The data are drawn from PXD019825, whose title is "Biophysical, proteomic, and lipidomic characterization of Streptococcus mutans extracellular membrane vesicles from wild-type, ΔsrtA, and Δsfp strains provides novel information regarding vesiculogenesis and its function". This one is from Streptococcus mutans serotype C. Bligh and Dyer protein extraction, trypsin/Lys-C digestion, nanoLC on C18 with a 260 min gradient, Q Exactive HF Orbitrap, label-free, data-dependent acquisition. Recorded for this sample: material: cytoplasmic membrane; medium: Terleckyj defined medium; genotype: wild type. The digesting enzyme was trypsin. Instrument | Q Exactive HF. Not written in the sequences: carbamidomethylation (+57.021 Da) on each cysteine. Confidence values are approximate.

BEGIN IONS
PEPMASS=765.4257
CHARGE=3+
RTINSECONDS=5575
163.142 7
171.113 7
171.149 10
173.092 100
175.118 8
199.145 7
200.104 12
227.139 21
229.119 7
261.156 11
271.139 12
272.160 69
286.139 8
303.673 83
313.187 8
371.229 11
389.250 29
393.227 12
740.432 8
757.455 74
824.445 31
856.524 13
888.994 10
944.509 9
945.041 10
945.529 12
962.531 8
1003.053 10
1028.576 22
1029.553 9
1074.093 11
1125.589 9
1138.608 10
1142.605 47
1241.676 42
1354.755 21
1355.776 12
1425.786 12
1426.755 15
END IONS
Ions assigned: y2 +NK = 261.16, y3 +K = 389.25, y7 = 757.46, y8 +V = 856.52, y10 +GD = 1028.58, y11 +N = 1142.61, y12 +V = 1241.68, y13 +I = 1354.76, y14 +A = 1425.79, y19 2+ = 962.53, b2 +TA = 173.09, b3 +V = 272.16, b4 +V = 371.23, y7-NH3 = 740.43, y11-NH3 = 1125.59, y18-H2O 2+ = 888.99, y20-H2O 2+ = 1003.05, int(AV) = 171.11, int(VV-CO) = 171.15, int(VV) = 199.15, int(AQ) = 200.10, int(VE) = 229.12, int(AQA) = 271.14, int(VEG) = 286.14, int(LAQ) = 313.19
Possible peptides:
#1 TAVVEGLAQAIVNGDVPASIKNK (0.99)
Formula: C100H172N28O33
Organism: Streptococcus mutans
Order taken from the database: T1-A2, E5-Q9, G14-D15, P17-I20, N22-K23